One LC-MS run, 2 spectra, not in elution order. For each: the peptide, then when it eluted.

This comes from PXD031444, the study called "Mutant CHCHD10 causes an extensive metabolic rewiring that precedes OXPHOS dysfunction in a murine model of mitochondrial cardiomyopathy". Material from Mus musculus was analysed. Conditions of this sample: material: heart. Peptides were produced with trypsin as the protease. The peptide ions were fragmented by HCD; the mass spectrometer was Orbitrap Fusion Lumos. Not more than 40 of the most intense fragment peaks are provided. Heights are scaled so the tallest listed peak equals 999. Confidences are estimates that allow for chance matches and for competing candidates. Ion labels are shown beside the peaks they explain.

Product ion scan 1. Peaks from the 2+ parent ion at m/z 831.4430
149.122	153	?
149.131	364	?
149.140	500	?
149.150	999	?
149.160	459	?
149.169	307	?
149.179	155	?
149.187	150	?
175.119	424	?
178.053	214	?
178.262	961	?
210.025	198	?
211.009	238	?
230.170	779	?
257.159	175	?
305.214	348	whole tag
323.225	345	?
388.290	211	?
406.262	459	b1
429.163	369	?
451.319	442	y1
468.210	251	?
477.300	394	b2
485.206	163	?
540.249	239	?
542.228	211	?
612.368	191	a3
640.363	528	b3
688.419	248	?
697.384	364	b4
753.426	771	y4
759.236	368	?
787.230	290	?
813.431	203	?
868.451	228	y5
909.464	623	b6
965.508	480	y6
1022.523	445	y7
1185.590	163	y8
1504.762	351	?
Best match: [+304.2071]-TAYGPN[+0.9840]GMNK[+304.2071] (very strong, 99%)
Eluted at 34.6 min

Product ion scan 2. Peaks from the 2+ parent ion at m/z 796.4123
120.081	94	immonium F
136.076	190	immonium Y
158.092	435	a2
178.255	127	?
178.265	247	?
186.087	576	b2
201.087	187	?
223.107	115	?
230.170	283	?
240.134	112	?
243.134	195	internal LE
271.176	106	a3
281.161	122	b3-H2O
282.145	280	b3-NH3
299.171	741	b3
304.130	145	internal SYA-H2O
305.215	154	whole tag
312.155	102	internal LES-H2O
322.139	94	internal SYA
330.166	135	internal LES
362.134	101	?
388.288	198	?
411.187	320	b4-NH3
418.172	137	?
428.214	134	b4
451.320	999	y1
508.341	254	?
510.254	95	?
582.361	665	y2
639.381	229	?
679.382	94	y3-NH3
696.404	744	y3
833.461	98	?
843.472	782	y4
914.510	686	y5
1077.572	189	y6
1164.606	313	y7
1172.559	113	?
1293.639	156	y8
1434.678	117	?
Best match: NALESYAFNMK[+304.2071] (very strong, 99%)
Eluted at 63.6 min